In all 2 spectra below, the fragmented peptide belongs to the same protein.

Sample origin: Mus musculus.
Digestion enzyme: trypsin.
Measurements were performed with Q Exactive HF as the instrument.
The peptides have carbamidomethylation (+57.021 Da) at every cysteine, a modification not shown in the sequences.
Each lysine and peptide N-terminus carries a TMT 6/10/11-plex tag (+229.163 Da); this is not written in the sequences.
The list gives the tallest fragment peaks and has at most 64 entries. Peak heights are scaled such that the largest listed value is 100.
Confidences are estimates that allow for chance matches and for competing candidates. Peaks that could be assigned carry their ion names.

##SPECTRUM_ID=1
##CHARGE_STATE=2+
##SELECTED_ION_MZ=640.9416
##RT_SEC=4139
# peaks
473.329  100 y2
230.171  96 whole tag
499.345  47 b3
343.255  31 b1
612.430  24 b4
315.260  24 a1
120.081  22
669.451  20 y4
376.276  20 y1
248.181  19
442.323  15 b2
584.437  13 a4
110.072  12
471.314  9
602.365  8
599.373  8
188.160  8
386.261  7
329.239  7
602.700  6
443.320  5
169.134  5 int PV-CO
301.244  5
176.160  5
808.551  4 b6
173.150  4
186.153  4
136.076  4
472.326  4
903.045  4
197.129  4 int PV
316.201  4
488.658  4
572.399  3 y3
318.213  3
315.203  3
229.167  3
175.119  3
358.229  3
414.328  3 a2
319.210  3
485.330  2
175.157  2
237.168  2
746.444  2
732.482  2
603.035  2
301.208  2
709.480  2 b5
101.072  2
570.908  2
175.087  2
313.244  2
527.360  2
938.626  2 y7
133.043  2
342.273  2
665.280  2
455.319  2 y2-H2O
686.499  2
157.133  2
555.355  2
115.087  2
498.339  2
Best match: IVGIPVPK (0.99)

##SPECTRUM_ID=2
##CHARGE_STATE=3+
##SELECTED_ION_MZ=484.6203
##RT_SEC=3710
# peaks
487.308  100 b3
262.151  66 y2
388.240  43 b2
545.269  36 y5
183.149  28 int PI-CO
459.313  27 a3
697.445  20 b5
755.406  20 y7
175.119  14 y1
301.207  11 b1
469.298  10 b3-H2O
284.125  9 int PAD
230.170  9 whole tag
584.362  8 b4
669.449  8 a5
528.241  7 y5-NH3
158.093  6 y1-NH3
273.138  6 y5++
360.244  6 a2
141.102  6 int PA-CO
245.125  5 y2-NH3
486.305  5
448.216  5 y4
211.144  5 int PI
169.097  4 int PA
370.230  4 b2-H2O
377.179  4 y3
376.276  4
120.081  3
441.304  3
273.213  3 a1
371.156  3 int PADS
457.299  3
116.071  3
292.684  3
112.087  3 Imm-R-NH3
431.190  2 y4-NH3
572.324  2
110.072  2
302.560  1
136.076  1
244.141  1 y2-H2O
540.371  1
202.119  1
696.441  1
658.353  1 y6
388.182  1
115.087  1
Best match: ASVPIPIPADSR (0.99)

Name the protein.
Myopalladin (Mypn, Q5DTJ9).

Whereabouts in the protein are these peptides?
ASVPIPIPADSR (207-218), IVGIPVPK (964-971).

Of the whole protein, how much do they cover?
They cover 2% of the protein, 20 of its 1315 residues.